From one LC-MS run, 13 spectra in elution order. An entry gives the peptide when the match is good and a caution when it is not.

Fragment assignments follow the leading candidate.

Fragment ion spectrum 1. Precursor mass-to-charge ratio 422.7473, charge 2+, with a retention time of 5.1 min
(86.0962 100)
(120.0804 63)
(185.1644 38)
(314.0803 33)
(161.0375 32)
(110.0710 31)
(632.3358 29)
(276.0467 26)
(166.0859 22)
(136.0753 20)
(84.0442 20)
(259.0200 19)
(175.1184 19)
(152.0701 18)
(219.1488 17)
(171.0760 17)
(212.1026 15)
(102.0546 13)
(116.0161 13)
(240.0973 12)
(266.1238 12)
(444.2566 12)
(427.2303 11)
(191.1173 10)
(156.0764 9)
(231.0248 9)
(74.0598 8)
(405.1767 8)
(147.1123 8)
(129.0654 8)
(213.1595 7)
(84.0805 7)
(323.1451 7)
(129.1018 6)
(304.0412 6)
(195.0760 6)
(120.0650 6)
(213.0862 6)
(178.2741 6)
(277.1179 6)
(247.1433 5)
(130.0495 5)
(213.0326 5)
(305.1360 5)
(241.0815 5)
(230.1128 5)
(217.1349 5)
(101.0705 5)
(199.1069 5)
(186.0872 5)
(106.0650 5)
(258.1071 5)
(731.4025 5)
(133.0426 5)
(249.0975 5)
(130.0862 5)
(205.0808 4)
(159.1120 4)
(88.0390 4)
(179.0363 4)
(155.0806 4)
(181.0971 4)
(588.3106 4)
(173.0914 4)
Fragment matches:
- 74.0598: immonium T
- 86.0962: immonium L/I
- 175.1184: y1
- 185.1644: a2
- 213.1595: b2
- 427.2303: y4-NH3
- 444.2566: y4
- 632.3358: y6
- 731.4025: y7
Proposed peptides:
1) IVSTPTAR (prob. 55%)

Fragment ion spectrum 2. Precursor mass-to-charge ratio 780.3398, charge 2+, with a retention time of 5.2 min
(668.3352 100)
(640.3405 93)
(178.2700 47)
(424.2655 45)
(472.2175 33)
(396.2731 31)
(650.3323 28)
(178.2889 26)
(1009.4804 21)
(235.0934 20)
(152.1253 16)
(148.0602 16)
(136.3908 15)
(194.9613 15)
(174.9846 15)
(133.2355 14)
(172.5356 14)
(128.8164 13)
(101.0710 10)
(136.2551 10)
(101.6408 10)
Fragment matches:
- 101.0710: immonium Q
- 148.0602: y1
- 235.0934: y2
- 424.2655: internal-ARPV
- 472.2175: b4
- 640.3405: a6
- 650.3323: b6-H2O
- 668.3352: b6
Proposed peptides:
1) EDARPVPQGSC(+57.02)QSE (prob. 90%)

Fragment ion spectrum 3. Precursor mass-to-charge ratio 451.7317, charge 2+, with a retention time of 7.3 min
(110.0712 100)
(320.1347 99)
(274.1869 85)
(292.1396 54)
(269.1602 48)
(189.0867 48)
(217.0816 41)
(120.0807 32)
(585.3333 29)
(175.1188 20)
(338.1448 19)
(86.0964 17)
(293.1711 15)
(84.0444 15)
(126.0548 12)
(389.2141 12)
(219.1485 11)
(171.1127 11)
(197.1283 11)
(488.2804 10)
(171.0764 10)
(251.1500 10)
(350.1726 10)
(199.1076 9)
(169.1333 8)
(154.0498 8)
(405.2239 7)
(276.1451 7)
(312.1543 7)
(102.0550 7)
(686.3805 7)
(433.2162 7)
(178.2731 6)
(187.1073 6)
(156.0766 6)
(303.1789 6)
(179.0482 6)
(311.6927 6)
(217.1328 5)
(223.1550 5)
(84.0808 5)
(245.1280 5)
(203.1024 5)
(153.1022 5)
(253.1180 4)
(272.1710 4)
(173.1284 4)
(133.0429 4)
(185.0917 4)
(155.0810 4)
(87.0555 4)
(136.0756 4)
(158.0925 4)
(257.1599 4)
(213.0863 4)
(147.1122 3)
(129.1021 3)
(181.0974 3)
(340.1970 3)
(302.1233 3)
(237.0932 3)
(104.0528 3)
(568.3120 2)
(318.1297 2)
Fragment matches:
- 84.0444: immonium E-H2O
- 102.0550: immonium E
- 158.0925: y1-NH3
- 175.1188: y1
- 189.0867: a2
- 217.0816: b2
- 257.1599: y2-NH3
- 274.1869: y2
- 293.1711: y5²⁺
- 312.1543: internal-PVD
- 318.1297: b3
- 389.2141: y3
- 488.2804: y4
- 568.3120: y5-NH3
- 585.3333: y5
- 686.3805: y6
Proposed peptides:
1) SETPVDVR (prob. 99%)

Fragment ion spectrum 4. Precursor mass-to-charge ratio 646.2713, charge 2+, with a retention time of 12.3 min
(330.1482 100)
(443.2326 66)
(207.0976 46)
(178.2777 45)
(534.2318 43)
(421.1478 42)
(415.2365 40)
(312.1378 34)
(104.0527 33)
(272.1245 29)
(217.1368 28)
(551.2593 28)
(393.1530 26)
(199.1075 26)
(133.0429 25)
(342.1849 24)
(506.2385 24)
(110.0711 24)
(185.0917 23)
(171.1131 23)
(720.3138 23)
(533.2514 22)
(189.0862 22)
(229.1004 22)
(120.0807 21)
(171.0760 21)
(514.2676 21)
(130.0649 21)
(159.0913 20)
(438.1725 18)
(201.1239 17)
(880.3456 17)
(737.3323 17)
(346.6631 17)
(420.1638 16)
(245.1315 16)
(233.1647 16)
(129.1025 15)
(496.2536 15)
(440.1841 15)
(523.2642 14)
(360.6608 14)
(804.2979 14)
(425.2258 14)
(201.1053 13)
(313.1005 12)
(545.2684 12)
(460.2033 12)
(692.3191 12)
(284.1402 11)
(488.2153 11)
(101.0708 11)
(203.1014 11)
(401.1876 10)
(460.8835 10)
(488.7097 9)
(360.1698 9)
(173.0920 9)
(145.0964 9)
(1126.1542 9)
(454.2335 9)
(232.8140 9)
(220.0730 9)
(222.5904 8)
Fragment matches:
- 101.0708: a1
- 110.0711: immonium H
- 133.0429: immonium C(cam)
- 159.0913: immonium W
- 189.0862: y2-H2O
- 207.0976: y2
- 360.1698: b6-H2O²⁺
- 360.6608: b6-NH3²⁺
- 420.1638: b4-H2O
- 421.1478: b4-NH3
- 438.1725: b4
- 440.1841: b7-H2O²⁺
- 460.2033: internal-LWC(+57.02)
- 523.2642: a5
- 533.2514: b5-H2O
- 534.2318: b5-NH3
- 551.2593: b5
- 720.3138: b6-NH3
- 737.3323: b6
- 880.3456: b7-NH3
Proposed peptides:
1) QDGHLWC(+57.02)STTS (prob. 85%)

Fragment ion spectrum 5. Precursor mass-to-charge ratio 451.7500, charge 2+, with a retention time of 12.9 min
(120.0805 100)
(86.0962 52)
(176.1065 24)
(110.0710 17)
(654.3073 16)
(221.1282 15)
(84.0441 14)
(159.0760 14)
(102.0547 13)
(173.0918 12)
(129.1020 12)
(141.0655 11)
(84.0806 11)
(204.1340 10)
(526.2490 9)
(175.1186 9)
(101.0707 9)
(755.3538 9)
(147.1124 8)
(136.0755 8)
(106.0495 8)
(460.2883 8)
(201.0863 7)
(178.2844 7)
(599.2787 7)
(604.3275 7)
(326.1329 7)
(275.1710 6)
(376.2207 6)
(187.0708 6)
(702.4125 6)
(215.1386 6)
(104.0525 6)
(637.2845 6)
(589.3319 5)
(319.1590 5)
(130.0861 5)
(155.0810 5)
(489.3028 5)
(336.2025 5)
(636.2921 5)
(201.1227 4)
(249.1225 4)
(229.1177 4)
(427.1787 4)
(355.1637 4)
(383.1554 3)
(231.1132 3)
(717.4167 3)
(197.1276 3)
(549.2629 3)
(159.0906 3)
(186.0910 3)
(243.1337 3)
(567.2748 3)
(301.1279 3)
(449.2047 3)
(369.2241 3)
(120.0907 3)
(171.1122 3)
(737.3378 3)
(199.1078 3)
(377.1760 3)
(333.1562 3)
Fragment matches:
- 84.0441: immonium E-H2O
- 84.0806: immonium K-NH3
- 86.0962: immonium L/I
- 101.0707: immonium Q
- 102.0547: a1
- 129.1020: y1-H2O
- 130.0861: y1-NH3
- 147.1124: y1
- 173.0918: a2
- 201.0863: b2
- 275.1710: y2
- 460.2883: y4
- 589.3319: y5
- 702.4125: y6
Proposed peptides:
1) EALEKGQK (prob. 75%)

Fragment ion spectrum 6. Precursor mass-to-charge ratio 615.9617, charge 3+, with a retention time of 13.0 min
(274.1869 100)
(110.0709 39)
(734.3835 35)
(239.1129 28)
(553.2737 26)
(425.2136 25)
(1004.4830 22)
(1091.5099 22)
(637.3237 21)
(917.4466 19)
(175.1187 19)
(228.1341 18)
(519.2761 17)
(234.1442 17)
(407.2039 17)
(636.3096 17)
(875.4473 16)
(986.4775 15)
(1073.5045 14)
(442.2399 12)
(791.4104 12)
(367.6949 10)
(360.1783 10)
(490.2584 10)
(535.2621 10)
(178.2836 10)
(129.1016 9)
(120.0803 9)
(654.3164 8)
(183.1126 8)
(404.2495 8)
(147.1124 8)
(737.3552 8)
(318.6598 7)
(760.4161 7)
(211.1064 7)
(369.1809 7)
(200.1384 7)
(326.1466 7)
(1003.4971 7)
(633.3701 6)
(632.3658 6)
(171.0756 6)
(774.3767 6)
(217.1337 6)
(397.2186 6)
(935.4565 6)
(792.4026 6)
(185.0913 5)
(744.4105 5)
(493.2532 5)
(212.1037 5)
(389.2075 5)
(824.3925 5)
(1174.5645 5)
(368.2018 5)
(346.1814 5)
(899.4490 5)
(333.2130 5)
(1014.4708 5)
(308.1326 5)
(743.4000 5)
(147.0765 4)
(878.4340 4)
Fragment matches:
- 110.0709: immonium H
- 120.0803: immonium F
- 175.1187: y1
- 200.1384: internal-VQ-CO
- 228.1341: internal-VQ
- 239.1129: b2
- 274.1869: y2
- 308.1326: b3-H2O
- 318.6598: b6-H2O²⁺
- 326.1466: b3
- 367.6949: y6²⁺
- 369.1809: b7-H2O²⁺
- 389.2075: y3
- 397.2186: a4
- 407.2039: b4-H2O
- 425.2136: b4
- 490.2584: y4
- 535.2621: b5-H2O
- 553.2737: b5
- 636.3096: b6-H2O
- 637.3237: y5
- 654.3164: b6
- 734.3835: y6
- 737.3552: b7-H2O
- 774.3767: y7-NH3
- 791.4104: y7
- 824.3925: b8-H2O
- 878.4340: y8
- 917.4466: y9-H2O
- 935.4565: y9
- 986.4775: y10-H2O
- 1004.4830: y10
- 1073.5045: y11-H2O
- 1091.5099: y11
- 1174.5645: y12-H2O
Proposed peptides:
1) HTSVQTTSS(-18.01)GSGPFTDVR (prob. 55%)
2) HTSVQTT(-18.01)SSGSGPFTDVR (prob. 10%)
3) HTSVQTTS(-18.01)SGSGPFTDVR (prob. 5%)
4) HTSVQTTSSGS(-18.01)GPFTDVR (prob. 5%)
Positional isomers that this scan does not fully resolve.

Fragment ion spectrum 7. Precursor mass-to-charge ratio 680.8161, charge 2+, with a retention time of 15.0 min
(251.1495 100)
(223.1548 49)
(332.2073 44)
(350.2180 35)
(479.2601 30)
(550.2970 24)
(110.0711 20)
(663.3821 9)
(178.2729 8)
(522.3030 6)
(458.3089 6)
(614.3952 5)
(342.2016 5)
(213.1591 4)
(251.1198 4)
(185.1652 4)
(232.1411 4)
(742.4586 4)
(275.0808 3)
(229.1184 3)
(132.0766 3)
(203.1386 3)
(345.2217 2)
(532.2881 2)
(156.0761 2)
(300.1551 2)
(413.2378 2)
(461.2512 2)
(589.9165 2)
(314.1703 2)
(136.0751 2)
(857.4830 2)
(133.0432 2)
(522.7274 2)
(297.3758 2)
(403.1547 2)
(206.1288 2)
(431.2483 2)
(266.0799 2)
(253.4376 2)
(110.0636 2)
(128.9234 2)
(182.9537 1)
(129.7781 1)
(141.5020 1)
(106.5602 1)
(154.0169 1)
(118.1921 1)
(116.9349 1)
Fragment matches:
- 133.0432: immonium C(cam)
- 232.1411: y2
- 275.0808: b2
- 345.2217: y3
- 458.3089: y4
- 614.3952: y6
- 742.4586: y7
- 857.4830: y8
Proposed peptides:
1) NC(+57.02)NDDQGVLLGR (prob. 85%)

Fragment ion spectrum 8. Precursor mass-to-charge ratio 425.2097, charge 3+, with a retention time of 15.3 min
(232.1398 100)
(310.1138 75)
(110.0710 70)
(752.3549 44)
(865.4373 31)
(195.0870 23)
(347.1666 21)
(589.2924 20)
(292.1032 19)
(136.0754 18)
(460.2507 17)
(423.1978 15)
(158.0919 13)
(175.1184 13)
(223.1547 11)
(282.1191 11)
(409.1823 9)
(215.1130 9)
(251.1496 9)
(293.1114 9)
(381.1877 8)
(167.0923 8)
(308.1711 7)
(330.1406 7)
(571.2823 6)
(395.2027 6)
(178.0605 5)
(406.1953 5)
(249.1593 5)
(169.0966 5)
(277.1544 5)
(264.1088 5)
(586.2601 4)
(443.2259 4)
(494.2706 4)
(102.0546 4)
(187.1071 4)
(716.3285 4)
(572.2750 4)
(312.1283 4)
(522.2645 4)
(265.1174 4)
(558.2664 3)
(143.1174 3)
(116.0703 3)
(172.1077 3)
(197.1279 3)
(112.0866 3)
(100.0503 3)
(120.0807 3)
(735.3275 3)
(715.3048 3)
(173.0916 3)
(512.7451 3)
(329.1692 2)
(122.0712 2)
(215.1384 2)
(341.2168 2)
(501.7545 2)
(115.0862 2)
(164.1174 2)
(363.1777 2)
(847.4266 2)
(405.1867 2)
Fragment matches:
- 102.0546: immonium E
- 110.0710: immonium H
- 112.0866: immonium R-NH3
- 136.0754: immonium Y
- 158.0919: y1-NH3
- 167.0923: internal-GH-CO
- 175.1184: y1
- 187.1071: a2
- 195.0870: internal-GH
- 215.1130: y2-NH3
- 223.1547: internal-HL-CO
- 232.1398: y2
- 249.1593: internal-LY-CO
- 251.1496: internal-HL
- 265.1174: internal-YE-CO
- 277.1544: internal-LY
- 293.1114: internal-YE
- 308.1711: internal-GHL
- 310.1138: internal-DGH
- 330.1406: y3-NH3
- 347.1666: y3
- 381.1877: a4
- 406.1953: internal-LYE
- 409.1823: b4
- 423.1978: internal-DGHL
- 443.2259: y4-NH3
- 460.2507: y4
- 494.2706: a5
- 501.7545: y8²⁺
- 522.2645: b5
- 571.2823: y5-H2O
- 589.2924: y5
- 735.3275: y6-NH3
- 752.3549: y6
- 847.4266: y7-H2O
- 865.4373: y7
Proposed peptides:
1) VDGHLYELDGR (prob. 99%)

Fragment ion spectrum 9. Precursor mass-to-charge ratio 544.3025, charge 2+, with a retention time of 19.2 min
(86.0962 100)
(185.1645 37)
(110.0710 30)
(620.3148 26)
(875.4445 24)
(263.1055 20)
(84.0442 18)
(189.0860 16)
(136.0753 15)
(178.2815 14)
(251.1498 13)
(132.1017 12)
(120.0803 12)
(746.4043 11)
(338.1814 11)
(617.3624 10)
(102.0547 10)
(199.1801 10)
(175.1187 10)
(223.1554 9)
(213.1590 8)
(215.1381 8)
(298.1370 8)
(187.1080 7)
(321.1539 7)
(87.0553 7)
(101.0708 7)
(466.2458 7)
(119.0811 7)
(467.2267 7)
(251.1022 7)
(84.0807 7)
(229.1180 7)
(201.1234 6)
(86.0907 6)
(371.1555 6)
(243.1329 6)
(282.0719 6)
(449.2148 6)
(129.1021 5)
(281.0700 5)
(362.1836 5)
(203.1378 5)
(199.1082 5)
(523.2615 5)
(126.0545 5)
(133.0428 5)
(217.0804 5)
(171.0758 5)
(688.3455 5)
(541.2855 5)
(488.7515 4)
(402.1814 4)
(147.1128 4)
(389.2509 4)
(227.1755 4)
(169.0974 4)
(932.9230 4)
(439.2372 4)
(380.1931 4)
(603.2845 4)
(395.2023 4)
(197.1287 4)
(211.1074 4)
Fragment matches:
- 84.0442: immonium E-H2O
- 86.0962: immonium L/I
- 102.0547: immonium E
- 175.1187: y1
- 185.1645: a2
- 213.1590: b2
- 389.2509: y3
- 617.3624: y5
- 746.4043: y6
- 875.4445: y7
Proposed peptides:
1) IVEEVETLR (prob. 70%)

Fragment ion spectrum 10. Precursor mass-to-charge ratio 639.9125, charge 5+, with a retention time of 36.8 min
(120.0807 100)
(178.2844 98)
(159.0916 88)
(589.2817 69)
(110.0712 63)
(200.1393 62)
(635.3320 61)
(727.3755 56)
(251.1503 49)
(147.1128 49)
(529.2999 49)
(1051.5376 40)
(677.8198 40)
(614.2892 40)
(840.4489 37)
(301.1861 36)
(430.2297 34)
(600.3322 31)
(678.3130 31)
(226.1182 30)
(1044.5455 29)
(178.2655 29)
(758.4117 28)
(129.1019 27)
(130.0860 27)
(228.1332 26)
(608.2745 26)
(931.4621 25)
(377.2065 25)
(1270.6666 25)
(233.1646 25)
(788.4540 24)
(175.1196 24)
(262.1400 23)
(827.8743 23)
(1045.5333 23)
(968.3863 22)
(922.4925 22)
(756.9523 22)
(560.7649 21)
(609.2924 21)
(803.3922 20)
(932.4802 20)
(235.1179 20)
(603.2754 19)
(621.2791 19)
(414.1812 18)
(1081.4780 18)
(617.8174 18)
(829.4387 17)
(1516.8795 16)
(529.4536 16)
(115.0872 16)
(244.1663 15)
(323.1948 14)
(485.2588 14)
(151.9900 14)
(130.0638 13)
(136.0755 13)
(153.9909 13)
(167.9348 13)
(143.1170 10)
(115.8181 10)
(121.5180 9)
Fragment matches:
- 110.0712: immonium H
- 120.0807: immonium F
- 129.1019: y1-H2O
- 130.0860: y1-NH3
- 147.1128: y1
- 159.0916: immonium W
- 251.1503: b2
- 560.7649: b9²⁺
- 608.2745: b5
- 609.2924: b10²⁺
- 635.3320: y11²⁺
- 677.8198: b11²⁺
- 803.3922: y7
- 931.4621: y8
- 1044.5455: y9
Proposed peptides:
1) LHNNEVFHEPHIADSWPQLQDHFSAVK (prob. 90%)

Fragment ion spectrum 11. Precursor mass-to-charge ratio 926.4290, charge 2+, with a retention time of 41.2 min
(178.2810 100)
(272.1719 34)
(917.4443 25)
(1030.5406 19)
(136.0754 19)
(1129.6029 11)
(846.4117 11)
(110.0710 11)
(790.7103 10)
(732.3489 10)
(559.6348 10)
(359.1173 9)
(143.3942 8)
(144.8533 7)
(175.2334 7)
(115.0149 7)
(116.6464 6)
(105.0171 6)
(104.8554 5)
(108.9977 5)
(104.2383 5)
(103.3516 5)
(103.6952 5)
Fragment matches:
- 136.0754: immonium Y
- 272.1719: y2
- 846.4117: y7
- 917.4443: y8
- 1030.5406: y9
- 1129.6029: y10
Proposed peptides:
1) QNYSDDVLANMISEPR (prob. 90%)

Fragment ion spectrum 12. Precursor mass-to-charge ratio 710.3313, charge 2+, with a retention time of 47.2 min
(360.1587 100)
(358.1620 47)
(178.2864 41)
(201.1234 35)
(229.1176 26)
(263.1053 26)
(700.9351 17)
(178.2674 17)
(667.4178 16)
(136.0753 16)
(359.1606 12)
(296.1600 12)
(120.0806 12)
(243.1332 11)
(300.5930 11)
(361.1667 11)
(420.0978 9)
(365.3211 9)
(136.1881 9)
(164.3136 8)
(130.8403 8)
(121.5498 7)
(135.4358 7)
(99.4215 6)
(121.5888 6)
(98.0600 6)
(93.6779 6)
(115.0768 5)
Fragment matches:
- 201.1234: a2
- 229.1176: b2
- 243.1332: internal-LE
- 263.1053: y2
- 296.1600: y3-CH4SO
- 358.1620: b3
- 360.1587: y3
Proposed peptides:
1) DLEIVLC(+57.02)SEPPM(+15.99) picked at isotope +1 (prob. 45%)

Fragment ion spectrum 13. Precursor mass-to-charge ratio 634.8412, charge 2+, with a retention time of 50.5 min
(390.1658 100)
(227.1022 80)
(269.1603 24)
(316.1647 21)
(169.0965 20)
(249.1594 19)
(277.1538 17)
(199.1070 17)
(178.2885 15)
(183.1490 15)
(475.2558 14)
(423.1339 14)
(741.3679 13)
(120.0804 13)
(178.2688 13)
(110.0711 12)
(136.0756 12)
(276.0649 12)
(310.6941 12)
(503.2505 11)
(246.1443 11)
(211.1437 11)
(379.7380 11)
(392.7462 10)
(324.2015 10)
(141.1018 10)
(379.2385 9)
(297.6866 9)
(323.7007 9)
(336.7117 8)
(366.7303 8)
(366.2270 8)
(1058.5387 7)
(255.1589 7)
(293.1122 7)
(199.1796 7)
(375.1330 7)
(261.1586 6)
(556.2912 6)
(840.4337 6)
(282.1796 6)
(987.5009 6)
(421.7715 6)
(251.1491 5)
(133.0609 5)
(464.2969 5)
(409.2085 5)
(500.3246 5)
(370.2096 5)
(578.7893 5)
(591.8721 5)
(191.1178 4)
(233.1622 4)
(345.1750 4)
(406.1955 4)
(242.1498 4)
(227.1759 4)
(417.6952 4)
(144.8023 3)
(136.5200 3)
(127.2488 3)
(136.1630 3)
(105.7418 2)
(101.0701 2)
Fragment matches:
- 101.0701: immonium Q
- 110.0711: immonium H
- 120.0804: immonium F
- 183.1490: a2
- 211.1437: b2
- 251.1491: y2-H2O
- 269.1603: y2
- 282.1796: b3
- 370.2096: y3
- 556.2912: y4
- 741.3679: y6
- 840.4337: y7
- 987.5009: y8
- 1058.5387: y9
Proposed peptides:
1) LPAFVGQWTHL (prob. 95%)

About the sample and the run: Source species: Homo sapiens. Conditioned media from leader and follower cultures; label-free LC-MS/MS proteomics on Orbitrap Fusion Lumos, searched against human UniProtKB/Swiss-Prot. Digestion was done with trypsin. How were the spectra acquired? On Thermo Orbitrap Fusion Lumos Tribrid, using HCD.